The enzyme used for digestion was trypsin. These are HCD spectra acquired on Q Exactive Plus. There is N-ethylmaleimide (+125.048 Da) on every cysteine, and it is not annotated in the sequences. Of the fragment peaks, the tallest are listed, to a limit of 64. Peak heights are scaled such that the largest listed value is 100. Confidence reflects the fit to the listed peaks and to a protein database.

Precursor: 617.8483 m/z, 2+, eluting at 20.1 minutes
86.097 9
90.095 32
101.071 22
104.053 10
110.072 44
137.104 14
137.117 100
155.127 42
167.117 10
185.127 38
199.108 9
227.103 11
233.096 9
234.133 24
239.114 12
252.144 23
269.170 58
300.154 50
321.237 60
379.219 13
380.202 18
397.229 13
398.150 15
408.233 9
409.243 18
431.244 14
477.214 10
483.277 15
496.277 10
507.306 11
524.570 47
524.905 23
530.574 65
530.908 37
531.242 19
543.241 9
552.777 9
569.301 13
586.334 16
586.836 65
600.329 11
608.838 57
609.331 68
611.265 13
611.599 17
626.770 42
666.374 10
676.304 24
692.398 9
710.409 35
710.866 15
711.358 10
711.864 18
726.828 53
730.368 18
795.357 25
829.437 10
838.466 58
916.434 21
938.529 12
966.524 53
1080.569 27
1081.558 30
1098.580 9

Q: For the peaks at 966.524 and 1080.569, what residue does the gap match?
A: It works out to 114.045, which fits asparagine (N) (residue mass 114.043).

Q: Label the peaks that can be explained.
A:
155.13: y1
269.17: y2
397.23: y3
409.24: b3
496.28: b4
710.41: b6
838.47: b7
966.52: b8
1080.57: b9
137.12: y1-H2O
252.14: y2-NH3
379.22: y3-H2O
380.20: y3-NH3
692.40: b6-H2O
938.53: a8
608.84: precursor-H2O++
609.33: precursor-NH3++
86.10: immonium L/I
101.07: immonium Q

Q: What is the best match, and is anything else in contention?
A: R[+10.0083]IESLTQQNK[+8.0142]
P(correct): 99%

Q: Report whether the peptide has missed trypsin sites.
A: Missed sites: 0.

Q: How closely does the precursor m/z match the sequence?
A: Theory gives m/z 617.8471; the error is then +2.0 ppm.

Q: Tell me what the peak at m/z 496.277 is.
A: m/z 496.277 is b4: the first 4 residues (RIES), charge 1+.